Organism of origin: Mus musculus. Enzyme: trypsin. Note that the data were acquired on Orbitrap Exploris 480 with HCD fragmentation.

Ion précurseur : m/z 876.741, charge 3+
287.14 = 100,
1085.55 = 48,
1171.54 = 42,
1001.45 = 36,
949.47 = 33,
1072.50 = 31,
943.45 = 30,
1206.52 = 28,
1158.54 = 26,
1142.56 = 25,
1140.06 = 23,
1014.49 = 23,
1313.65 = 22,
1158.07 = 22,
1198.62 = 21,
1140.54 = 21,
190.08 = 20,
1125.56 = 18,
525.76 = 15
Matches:
  ADLMDRLQAALDNEAGGRPAM(ox)EPGN: strong
Elemental formula: C106H174N34O40S2
Share of listed intensity explained: 69%
Cleavages seen: 10 of 24
Organism: Mus musculus
Neutral mass: 2627.201 Da
Residues whose order the peaks leave open: A1-Q8, N13-E14, G16-R18, P19-E22, G24-N25
Fragment assignments:
287.14 = 100 = y3,
1085.55 = 48 = b10,
1171.54 = 42 = b22^2+,
1001.45 = 36 = y10,
949.47 = 33 = b18^2+,
1072.50 = 31 = y11,
943.45 = 30 = b8,
1206.52 = 28 = ?,
1158.54 = 26 = ?,
1142.56 = 25 = ?,
1140.06 = 23 = ?,
1014.49 = 23 = b9,
1313.65 = 22 = b12,
1158.07 = 22 = ?,
1198.62 = 21 = b11,
1140.54 = 21 = ?,
190.08 = 20 = y2,
1125.56 = 18 = ?,
525.76 = 15 = ?